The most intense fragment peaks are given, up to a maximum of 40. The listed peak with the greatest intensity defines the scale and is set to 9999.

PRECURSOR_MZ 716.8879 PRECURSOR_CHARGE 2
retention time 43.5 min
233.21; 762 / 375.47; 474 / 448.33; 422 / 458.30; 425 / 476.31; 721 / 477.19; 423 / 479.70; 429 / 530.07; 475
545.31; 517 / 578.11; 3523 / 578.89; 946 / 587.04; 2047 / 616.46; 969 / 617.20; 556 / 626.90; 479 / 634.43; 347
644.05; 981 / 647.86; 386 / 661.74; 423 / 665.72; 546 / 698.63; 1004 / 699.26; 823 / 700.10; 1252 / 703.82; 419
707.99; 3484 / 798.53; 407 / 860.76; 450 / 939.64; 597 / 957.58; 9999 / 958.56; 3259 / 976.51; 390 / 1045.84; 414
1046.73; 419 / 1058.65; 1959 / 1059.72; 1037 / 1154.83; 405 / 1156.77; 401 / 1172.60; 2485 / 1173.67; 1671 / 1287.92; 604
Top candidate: FINTPEDLDKLK
Confidence in the match: near certain
Lower-ranked matches: nothing close
Modifications: none
Calculated mass: 1431.7609 Da
Measured neutral mass: 1431.761 Da
Order taken from the database: F1-I2, P5-D7, L8-K10, L11-K12
Identified fragments:
mz,ion
233.21,a2+
448.33,a4+
458.30,b4-H2O+
476.31,b4+
530.07,y9++
545.31,a5+
578.11,y10-H2O++
587.04,y10++
616.46,y5+
634.43,y11-H2O++
707.99,precursor-H2O++
939.64,y8-H2O+
957.58,y8+
958.56,y8+ iso1
1058.65,y9+
1059.72,y9+ iso1
1172.60,y10+
1173.67,b10+

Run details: Species of origin: Canis lupus familiaris. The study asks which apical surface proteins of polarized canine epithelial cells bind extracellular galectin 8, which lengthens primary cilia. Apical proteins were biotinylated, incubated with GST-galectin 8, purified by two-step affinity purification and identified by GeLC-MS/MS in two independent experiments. Recorded for this sample: treatment: GST-galectin 8 pull-down; extract: apical biotinylation and two-step affinity purification. The peptides result from digestion with trypsin. Mass spectrometer: LTQ Orbitrap Elite. Fragmentation method: CID. Fragment tolerance: 0.5 m/z.